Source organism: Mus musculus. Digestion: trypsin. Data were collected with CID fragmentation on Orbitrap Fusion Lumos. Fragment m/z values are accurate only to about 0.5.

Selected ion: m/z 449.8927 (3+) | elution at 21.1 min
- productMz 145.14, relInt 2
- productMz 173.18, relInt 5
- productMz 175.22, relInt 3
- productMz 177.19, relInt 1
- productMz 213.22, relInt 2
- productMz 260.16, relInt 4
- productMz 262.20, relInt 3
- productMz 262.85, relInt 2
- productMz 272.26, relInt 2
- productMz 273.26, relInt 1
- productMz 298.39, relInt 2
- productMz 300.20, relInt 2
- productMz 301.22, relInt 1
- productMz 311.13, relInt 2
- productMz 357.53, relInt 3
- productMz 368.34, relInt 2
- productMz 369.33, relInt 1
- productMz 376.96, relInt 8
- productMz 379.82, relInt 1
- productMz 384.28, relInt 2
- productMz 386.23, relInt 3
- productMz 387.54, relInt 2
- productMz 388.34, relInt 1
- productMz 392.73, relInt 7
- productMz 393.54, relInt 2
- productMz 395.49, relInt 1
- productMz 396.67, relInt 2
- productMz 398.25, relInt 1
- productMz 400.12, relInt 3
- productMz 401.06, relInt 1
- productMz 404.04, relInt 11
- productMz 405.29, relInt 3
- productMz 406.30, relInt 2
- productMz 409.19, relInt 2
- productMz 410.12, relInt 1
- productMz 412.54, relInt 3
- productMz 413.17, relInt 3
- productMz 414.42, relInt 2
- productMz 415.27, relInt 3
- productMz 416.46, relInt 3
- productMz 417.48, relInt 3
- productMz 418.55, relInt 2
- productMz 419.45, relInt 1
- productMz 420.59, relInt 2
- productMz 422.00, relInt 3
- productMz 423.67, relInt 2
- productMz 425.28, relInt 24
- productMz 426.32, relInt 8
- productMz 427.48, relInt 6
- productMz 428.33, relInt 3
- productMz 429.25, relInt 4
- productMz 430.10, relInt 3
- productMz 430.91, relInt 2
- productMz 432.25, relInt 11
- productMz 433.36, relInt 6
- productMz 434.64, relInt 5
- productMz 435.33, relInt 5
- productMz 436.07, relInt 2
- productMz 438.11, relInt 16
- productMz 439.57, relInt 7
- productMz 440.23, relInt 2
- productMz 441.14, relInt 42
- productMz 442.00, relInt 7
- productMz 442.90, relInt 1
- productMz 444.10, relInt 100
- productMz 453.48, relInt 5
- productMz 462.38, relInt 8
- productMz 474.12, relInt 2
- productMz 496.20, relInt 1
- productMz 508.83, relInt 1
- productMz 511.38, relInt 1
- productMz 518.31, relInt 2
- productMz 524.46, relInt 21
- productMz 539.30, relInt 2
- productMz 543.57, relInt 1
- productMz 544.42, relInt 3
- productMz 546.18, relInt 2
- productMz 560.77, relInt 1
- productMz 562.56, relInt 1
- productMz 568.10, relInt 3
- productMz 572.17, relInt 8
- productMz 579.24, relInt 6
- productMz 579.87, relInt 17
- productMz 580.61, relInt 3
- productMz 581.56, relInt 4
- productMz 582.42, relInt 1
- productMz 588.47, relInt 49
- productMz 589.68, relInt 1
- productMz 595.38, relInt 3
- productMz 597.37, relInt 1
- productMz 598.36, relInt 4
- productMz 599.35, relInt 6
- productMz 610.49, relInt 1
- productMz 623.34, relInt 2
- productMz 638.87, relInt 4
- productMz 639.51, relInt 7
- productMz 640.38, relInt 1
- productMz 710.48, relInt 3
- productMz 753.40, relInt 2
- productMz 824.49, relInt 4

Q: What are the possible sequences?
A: ATQTHVDAVYSR
Match confidence: very strong
Other contenders: nothing close

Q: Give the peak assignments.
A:
145.14 a2
173.18 b2
175.22 y1
262.20 y2
376.96 b7++
404.04 b8-H2O++
425.28 y3
426.32 y3 M+1
444.10 p-H2O+++
462.38 b9++
524.46 y4 or y9++
539.30 b5
588.47 y10++
595.38 y5
710.48 y6
824.49 b8

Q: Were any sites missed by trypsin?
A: None.